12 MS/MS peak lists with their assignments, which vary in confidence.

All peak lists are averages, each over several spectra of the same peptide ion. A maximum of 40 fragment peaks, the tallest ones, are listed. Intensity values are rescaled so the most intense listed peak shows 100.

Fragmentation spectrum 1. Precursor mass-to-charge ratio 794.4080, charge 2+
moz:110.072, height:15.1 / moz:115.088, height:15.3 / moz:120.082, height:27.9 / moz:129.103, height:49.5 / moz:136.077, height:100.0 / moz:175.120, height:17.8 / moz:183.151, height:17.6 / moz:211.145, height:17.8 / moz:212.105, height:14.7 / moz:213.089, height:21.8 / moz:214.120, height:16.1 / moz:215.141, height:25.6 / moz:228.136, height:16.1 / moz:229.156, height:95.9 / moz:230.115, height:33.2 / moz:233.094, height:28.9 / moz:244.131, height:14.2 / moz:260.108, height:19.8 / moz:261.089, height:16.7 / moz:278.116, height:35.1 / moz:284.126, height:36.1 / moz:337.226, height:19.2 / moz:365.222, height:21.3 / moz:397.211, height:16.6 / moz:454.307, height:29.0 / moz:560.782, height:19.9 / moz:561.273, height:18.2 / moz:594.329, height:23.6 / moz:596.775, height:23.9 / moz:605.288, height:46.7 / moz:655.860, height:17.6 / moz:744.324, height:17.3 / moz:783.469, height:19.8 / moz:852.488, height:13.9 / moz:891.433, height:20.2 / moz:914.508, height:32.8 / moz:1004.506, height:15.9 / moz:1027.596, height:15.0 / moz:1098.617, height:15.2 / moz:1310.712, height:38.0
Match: YNPDALMTDLPKPL (firm)
Molecular formula: C72H114N16O22S | Monoisotopic mass: 1586.8014 Da | Explained intensity: 52% | Protein match: ATP-dependent RNA helicase RhlB (rhlB, P0A8J8) | Order taken from the database: Y1-N2, P3-A5, T8-L10, P11-K12, P13-L14
Peak identities:
- 136.077: Y immonium
- 211.145: y2-H2O
- 212.105: NP internal
- 213.089: PD internal
- 229.156: y2
- 233.094: MT internal
- 260.108: b2-H2O
- 261.089: b2-NH3
- 278.116: b2
- 284.126: PDA internal
- 397.211: PDAL internal
- 454.307: y4
- 655.860: y12^2+
- 783.469: y7
- 914.508: y8
- 1027.596: y9
- 1310.712: y12

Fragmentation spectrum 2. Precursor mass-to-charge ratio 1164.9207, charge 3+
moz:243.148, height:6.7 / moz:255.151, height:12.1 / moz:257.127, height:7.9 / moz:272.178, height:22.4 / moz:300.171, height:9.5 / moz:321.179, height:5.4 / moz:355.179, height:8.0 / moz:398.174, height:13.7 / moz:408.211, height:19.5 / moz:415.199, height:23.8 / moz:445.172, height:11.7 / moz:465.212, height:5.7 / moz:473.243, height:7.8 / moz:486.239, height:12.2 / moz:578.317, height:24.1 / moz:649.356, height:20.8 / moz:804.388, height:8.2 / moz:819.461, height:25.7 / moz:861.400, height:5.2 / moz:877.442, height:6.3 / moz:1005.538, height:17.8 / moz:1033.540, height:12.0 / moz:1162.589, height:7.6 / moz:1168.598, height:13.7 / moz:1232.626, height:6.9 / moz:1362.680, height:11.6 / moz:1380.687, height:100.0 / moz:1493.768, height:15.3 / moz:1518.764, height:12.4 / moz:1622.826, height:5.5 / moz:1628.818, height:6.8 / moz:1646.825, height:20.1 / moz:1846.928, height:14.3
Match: WLDAPFIDKEFGVQPQQLPDYWGLAGISSSK (firm)
Molecular formula: C164H238N38O47 | Monoisotopic mass: 3491.7402 Da | Explained intensity: 78% | Protein match: Flap endonuclease Xni (ygdG, P38506) | Order taken from the database: W1-L2, P5-F11, G12-V13, P15-Q17, P19-D20, G23-L24, G26-I27, S29-K31
Peak identities:
- 257.127: QQ internal
- 272.178: a2
- 300.171: b2
- 321.179: y3
- 408.211: y4
- 415.199: b3
- 473.243: PFID internal
- 486.239: b4
- 578.317: y6
- 649.356: y7
- 819.461: y9
- 1005.538: y10
- 1168.598: y11
- 1362.680: b11
- 1380.687: y13
- 1493.768: y14
- 1518.764: b13
- 1628.818: b14-H2O
- 1646.825: b14
- 1846.928: y17

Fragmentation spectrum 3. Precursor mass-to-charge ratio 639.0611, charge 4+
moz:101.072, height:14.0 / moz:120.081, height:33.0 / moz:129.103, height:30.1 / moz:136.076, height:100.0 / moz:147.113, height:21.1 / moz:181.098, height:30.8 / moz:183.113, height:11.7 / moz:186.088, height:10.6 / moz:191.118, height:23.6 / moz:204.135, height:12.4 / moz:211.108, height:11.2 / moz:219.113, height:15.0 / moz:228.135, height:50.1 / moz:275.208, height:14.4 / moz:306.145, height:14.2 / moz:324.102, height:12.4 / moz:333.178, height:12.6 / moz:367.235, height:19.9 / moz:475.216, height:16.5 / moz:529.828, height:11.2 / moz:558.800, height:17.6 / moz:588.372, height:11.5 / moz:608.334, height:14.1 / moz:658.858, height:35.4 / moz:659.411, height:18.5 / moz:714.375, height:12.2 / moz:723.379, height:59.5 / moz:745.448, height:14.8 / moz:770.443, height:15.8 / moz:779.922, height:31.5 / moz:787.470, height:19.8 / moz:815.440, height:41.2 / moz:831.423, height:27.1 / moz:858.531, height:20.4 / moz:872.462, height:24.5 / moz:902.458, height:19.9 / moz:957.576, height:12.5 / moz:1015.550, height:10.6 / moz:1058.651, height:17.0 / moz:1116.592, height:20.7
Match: YC[Carbamidomethyl]DSVVC[Carbamidomethyl]HINGYQGIQAALEKK (good)
Molecular formula: C110H173N31O35S2 | Monoisotopic mass: 2552.2152 Da | Explained intensity: 30% | Protein match: NADH-quinone oxidoreductase subunit E (nuoE, P0AFD1) | Order taken from the database: Y1-C2, D3-Q13, G14-I15, A18-E20
Peak identities:
- 101.072: Q immonium
- 129.103: y1-H2O
- 136.076: Y immonium
- 147.113: y1
- 275.208: y2
- 324.102: b2
- 588.372: y5
- 659.411: y6
- 770.443: y7-NH3
- 787.470: y7
- 957.576: y9

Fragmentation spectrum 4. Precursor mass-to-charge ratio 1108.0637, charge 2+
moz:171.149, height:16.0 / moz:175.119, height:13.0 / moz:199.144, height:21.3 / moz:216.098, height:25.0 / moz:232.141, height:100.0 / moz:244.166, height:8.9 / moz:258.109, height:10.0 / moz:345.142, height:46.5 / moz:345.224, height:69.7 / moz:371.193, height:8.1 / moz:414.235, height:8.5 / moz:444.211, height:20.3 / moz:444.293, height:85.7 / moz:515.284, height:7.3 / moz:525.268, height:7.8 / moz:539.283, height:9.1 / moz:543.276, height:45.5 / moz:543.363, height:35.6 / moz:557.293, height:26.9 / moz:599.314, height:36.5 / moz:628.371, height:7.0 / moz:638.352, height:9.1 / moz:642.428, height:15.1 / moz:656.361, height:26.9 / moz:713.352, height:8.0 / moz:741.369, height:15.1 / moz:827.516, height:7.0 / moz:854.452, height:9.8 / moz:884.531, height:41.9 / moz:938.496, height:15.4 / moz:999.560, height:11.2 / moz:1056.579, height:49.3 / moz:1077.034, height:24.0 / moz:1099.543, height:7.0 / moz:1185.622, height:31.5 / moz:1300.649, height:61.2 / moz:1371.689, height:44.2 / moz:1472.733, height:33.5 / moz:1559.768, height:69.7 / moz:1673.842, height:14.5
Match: VVSQEISTADEGDGGQVVVIGR (firm)
Molecular formula: C92H155N27O36 | Monoisotopic mass: 2214.1128 Da | Explained intensity: 85% | Order taken from the database: S3-Q4, G15-Q16
Peak identities:
- 171.149: a2
- 175.119: y1
- 199.144: b2
- 216.098: SQ internal
- 232.141: y2
- 258.109: QE internal
- 345.142: SQE internal
- 345.224: y3
- 371.193: QEI internal
- 414.235: b4
- 444.211: VSQE internal
- 444.293: y4
- 515.284: a5
- 525.268: b5-H2O
- 543.276: b5
- 543.363: y5
- 628.371: a6
- 638.352: b6-H2O
- 642.428: y6
- 656.361: b6
- 827.516: y8
- 884.531: y9
- 999.560: y10
- 1056.579: y11
- 1099.543: p-NH3^2+
- 1185.622: y12
- 1300.649: y13
- 1371.689: y14
- 1472.733: y15
- 1559.768: y16

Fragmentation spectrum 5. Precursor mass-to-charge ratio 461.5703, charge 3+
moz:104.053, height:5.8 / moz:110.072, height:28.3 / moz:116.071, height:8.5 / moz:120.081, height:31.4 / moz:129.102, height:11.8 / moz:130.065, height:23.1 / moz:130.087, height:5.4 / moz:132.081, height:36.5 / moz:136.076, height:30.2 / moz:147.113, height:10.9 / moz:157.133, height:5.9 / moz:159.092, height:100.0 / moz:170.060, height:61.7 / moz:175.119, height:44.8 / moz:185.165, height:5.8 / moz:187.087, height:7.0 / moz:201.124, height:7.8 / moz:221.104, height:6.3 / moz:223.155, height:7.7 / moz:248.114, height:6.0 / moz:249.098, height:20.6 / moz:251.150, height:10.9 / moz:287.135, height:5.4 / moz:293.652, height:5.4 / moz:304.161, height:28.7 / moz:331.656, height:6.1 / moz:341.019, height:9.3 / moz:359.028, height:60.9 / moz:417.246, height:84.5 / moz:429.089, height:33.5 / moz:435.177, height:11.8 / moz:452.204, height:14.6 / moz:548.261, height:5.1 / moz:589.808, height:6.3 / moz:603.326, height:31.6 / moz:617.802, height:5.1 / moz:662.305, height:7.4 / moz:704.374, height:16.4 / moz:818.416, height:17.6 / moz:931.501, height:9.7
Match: WQHINTWLER (firm)
Molecular formula: C64H91N19O16 | Monoisotopic mass: 1381.6891 Da | Explained intensity: 53% | Protein match: Outer membrane usher protein FimD (fimD, P30130) | Order taken from the database: W1-H3
Peak identities:
- 110.072: H immonium
- 159.092: W immonium
- 175.119: y1
- 223.155: HI-CO internal
- 251.150: HI internal
- 287.135: y2-NH3
- 293.652: y4-NH3^2+
- 304.161: y2
- 331.656: b5-NH3^2+
- 417.246: y3
- 435.177: b3-NH3
- 452.204: b3
- 548.261: b4-NH3
- 589.808: y9-H2O^2+
- 603.326: y4
- 662.305: b5-NH3
- 704.374: y5
- 818.416: y6
- 931.501: y7

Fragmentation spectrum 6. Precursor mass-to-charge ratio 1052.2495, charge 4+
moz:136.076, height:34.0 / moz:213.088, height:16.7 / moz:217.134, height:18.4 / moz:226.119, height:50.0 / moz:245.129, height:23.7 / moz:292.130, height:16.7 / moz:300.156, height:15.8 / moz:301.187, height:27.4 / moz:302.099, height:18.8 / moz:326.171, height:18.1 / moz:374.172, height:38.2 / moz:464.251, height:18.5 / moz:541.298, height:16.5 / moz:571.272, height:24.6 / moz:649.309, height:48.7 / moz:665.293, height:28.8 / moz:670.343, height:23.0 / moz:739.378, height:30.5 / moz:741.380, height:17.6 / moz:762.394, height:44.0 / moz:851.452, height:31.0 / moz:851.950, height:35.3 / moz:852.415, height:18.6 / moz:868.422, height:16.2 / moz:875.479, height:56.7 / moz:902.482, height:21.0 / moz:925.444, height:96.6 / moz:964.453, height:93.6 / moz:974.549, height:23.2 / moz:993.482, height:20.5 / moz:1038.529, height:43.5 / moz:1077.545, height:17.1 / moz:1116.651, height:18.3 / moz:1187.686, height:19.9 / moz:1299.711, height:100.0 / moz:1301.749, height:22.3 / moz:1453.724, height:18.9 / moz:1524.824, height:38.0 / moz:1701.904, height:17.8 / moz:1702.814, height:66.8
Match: YDN[Deamidated]FIGGEWVAPADGEYYQNLTPVTGQLLC[Carbamidomethyl]EVASSGKR (speculative); alternatively YDNFIGGEWVAPADGEYYQN[Deamidated]LTPVTGQLLC[Carbamidomethyl]EVASSGKR (speculative); alternatively YDNFIGGEWVAPADGEYYQNLTPVTGQ[Deamidated]LLC[Carbamidomethyl]EVASSGKR (speculative)
Too few site-determining ions to place the modification firmly.
Peak identities for the leading candidate:
- 136.076: Y immonium
- 851.452: y16^2+
- 851.950: y16^2+ M+1
- 993.482: y9
- 1701.904: y16

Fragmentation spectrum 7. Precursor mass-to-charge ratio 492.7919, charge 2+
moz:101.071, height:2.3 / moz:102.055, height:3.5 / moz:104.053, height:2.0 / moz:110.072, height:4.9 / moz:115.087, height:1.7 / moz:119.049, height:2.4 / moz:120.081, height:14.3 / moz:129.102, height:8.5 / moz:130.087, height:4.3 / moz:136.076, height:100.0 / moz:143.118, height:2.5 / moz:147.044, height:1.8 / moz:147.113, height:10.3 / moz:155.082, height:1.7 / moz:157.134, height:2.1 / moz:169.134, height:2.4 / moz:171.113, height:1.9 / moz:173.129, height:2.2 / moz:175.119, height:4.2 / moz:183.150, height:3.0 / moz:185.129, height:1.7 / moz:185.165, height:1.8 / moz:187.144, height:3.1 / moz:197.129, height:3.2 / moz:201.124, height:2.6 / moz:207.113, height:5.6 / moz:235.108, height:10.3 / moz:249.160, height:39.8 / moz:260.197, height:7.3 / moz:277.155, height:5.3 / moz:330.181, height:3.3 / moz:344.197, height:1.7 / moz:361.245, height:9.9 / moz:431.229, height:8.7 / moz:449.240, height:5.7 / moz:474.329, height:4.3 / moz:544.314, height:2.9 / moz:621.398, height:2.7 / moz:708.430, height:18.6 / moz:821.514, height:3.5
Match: YLSFLTLK (firm)
Molecular formula: C49H77N9O12 | Monoisotopic mass: 983.5692 Da | Explained intensity: 80% | Protein match: Ribosome-binding ATPase YchF (ychF, P0ABU2) | Order taken from the database: none
Peak identities:
- 120.081: F immonium
- 129.102: y1-H2O
- 130.087: y1-NH3
- 136.076: Y immonium
- 147.113: y1
- 173.129: LS-CO internal
- 201.124: LS internal
- 207.113: SF-CO internal
- 235.108: SF internal
- 249.160: a2
- 260.197: y2
- 277.155: b2
- 361.245: y3
- 449.240: SFLT internal
- 474.329: y4
- 621.398: y5
- 708.430: y6
- 821.514: y7

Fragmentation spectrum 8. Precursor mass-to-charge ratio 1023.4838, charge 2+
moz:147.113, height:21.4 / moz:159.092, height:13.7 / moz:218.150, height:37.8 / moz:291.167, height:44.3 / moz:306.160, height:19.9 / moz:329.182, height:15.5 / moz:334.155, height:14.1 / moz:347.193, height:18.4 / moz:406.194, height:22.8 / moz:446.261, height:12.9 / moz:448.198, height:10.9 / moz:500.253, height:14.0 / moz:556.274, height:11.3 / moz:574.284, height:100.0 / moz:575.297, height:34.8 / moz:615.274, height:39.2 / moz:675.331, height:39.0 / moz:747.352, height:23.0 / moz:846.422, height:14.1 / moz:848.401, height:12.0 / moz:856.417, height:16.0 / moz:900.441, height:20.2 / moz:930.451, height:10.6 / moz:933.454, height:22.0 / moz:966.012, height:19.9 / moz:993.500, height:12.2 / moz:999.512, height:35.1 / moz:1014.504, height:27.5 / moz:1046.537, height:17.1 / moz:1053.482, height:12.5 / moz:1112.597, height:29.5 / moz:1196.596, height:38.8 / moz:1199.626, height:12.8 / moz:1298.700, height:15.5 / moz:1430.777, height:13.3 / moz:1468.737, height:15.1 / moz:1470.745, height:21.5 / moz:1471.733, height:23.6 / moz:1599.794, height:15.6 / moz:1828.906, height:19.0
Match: WFNESKGFGFITPEDGSK (good)
Molecular formula: C95H132N22O29 | Monoisotopic mass: 2044.9531 Da | Explained intensity: 21% | Protein match: Cold shock-like protein CspE (cspE, P0A972) | Order taken from the database: E4-G9, I11-E14, G16-S17
Peak identities:
- 147.113: y1
- 159.092: W immonium
- 291.167: y3
- 306.160: a2
- 334.155: b2
- 406.194: y4
- 448.198: b3
- 846.422: y8
- 848.401: y16-NH3^2+
- 930.451: y17^2+
- 1053.482: b9

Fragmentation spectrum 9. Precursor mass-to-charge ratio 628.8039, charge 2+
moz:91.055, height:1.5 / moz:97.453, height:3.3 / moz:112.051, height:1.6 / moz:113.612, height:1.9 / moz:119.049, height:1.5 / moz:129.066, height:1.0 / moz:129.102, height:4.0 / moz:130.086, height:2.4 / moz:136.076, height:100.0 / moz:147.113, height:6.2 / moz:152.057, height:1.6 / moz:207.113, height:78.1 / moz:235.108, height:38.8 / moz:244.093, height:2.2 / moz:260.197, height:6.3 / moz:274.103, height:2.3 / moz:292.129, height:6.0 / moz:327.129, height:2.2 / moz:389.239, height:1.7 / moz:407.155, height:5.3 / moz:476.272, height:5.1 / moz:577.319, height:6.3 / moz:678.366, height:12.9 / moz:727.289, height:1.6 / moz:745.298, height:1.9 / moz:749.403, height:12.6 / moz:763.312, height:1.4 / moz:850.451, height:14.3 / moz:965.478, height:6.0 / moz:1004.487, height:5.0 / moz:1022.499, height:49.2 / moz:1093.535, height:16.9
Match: YAGDTATTSEIK (firm)
Molecular formula: C53H85N13O22 | Monoisotopic mass: 1255.5932 Da | Explained intensity: 95% | Protein match: Osmotically-inducible protein Y (osmY, P0AFH8) | Order taken from the database: none
Peak identities:
- 129.066: AG internal
- 129.102: y1-H2O
- 130.086: y1-NH3
- 136.076: Y immonium
- 147.113: y1
- 207.113: a2
- 235.108: b2
- 244.093: AGD internal
- 260.197: y2
- 274.103: GDT internal
- 292.129: b3
- 389.239: y3
- 407.155: b4
- 476.272: y4
- 577.319: y5
- 678.366: y6
- 749.403: y7
- 850.451: y8
- 965.478: y9
- 1004.487: y10-H2O
- 1022.499: y10
- 1093.535: y11

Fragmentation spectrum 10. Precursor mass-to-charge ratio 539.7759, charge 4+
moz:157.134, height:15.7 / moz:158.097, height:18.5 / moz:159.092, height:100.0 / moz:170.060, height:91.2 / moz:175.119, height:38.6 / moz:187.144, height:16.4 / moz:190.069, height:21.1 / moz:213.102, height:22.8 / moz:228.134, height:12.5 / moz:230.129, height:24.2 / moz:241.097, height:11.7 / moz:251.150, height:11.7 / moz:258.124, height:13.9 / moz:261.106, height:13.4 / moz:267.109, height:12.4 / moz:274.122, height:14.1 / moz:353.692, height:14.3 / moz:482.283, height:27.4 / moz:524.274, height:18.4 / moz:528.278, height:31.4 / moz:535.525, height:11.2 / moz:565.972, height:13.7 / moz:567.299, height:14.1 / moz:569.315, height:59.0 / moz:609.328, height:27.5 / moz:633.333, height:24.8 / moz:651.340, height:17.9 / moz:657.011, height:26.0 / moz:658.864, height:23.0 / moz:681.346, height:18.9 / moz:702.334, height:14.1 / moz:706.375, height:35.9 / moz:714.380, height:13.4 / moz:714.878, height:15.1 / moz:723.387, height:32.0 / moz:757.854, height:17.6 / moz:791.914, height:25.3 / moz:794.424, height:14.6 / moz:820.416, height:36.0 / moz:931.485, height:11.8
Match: WAAMLHEVGLN[Deamidated]INHSGLHR (fair); alternatively WAAMLHEVGLNIN[Deamidated]HSGLHR (speculative)
Too few site-determining ions to place the modification firmly.
Protein match: Exopolyphosphatase (ppx, P0AFL6)
Peak identities for the leading candidate:
- 159.092: W immonium
- 175.119: y1
- 228.134: IN internal
- 230.129: a2
- 251.150: LH internal
- 258.124: b2
- 267.109: HE internal
- 274.122: AAM internal
- 353.692: y6^2+
- 482.283: y4
- 535.525: p-NH3^4+
- 569.315: y5
- 706.375: y6
- 714.878: y13-H2O^2+
- 820.416: y7

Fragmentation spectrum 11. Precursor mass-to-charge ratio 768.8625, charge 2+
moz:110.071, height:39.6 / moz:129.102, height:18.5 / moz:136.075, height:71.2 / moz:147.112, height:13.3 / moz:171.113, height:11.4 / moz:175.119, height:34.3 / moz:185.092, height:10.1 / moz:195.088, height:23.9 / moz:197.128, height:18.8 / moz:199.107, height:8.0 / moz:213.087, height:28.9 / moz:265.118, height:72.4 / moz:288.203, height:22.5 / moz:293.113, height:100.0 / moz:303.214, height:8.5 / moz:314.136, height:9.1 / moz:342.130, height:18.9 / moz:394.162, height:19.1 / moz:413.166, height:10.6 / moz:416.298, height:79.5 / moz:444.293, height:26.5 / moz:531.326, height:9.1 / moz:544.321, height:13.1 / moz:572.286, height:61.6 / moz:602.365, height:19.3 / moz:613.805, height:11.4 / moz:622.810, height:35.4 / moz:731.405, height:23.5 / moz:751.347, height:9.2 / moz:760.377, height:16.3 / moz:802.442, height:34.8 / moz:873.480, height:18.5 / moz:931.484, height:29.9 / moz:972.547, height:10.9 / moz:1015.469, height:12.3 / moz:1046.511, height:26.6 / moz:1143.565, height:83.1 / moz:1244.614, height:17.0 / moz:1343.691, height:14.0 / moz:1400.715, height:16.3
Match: YETPDEAEADIRK (firm)
Molecular formula: C65H101N17O26 | Monoisotopic mass: 1535.7104 Da | Explained intensity: 75% | Protein match: 2-methylcitrate synthase (prpC, P31660) | Order taken from the database: Y1-E2
Peak identities:
- 129.102: y1-H2O
- 136.075: Y immonium
- 147.112: y1
- 171.113: TP-CO internal
- 185.092: PD-CO internal
- 199.107: TP internal
- 213.087: PD internal
- 265.118: a2
- 293.113: b2
- 303.214: y2
- 314.136: TPD internal
- 342.130: PDE internal
- 394.162: b3
- 413.166: PDEA internal
- 416.298: y3
- 531.326: y4
- 572.286: y10^2+
- 602.365: y5
- 613.805: y11-H2O^2+
- 622.810: y11^2+
- 731.405: y6
- 802.442: y7
- 931.484: y8
- 1046.511: y9
- 1143.565: y10
- 1244.614: y11

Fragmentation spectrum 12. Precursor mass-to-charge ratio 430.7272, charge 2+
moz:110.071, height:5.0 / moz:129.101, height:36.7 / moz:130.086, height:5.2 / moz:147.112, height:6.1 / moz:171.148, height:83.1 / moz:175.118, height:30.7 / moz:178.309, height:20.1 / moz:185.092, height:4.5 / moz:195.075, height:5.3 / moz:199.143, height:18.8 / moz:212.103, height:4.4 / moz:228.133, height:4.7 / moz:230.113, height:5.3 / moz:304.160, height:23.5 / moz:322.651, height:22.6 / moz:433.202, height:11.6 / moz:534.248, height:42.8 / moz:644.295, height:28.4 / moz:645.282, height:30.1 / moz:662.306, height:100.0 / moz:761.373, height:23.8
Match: VVQTEER (firm)
Molecular formula: C35H61N11O14 | Monoisotopic mass: 859.4399 Da | Explained intensity: 84% | Protein match: 1,4-alpha-glucan branching enzyme GlgB (glgB, P07762) | Order taken from the database: none
Peak identities:
- 171.148: a2
- 175.118: y1
- 199.143: b2
- 212.103: QT-H2O internal
- 228.133: VQ internal
- 230.113: QT internal
- 304.160: y2
- 322.651: y5-H2O^2+
- 433.202: y3
- 534.248: y4
- 644.295: y5-H2O
- 645.282: y5-NH3
- 662.306: y5
- 761.373: y6

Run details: The specimen is from Escherichia coli. Fragmentation: HCD.